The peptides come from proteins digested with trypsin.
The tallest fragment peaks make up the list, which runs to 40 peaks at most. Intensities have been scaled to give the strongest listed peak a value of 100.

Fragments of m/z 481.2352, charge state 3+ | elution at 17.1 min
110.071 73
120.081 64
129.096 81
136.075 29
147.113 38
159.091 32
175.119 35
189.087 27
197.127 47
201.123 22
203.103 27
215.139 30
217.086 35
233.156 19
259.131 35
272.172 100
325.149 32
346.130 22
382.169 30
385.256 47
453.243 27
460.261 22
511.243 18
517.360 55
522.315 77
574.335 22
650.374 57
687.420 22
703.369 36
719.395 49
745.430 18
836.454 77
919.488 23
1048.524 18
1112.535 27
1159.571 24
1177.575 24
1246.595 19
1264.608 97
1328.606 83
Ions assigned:
110.07 → imm(H)
159.09 → imm(W)
175.12 → y1
201.12 → b2
272.17 → y2
385.26 → y3
522.32 → y4
650.37 → y5
836.45 → y6
919.49 → y7-64
1112.54 → y8
1177.58 → y9-64
1264.61 → y10-64
1328.61 → y10
Best candidate: ISEEM[Oxidation]WQHLPR - 99%
Formula: C63H96N18O19S | Explained intensity: 48% | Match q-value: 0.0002 | Cleavage: one end was not made by the enzyme | Stretches of unproven order: E4-M5